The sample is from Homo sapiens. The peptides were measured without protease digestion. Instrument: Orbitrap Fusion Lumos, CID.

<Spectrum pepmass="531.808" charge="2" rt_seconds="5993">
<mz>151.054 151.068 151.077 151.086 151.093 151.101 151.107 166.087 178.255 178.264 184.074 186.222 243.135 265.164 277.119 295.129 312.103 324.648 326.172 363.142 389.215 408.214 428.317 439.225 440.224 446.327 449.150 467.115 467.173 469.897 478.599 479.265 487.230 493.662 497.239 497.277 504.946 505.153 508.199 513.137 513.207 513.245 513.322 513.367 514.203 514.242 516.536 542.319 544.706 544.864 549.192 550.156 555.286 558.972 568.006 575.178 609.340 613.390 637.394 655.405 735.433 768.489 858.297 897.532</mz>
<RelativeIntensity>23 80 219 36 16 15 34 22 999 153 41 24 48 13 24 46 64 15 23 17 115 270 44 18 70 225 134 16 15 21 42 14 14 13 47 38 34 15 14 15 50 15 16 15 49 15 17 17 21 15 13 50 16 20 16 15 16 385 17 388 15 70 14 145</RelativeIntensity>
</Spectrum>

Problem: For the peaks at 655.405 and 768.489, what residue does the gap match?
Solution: Gap: 113.084 | Match: leucine or isoleucine (L/I) | Residue mass: 113.084

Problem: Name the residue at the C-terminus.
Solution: F = phenylalanine.

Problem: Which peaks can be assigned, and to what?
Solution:
| m/z | ion |
|---|---|
| 166.087 | y1 |
| 277.119 | y2-18 |
| 295.129 | y2 |
| 408.214 | y3 |
| 542.319 | b5 |
| 637.394 | b6-18 |
| 655.405 | b6 |
| 735.433 | y6 |
| 768.489 | b7 |
| 897.532 | b8 |

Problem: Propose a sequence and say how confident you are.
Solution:
1) EVVTLLLEF (0.99)

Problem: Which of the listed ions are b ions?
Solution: b5, b6, b7 and b8.

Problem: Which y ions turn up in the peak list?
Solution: y1, y2, y3 and y6.

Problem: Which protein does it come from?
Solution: Protein TANC1 (TANC1, Q9C0D5), residues 949 to 957.

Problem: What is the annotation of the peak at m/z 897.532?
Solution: That peak, m/z 897.532, is b8: the first 8 residues (EVVTLLLE), charge 1+.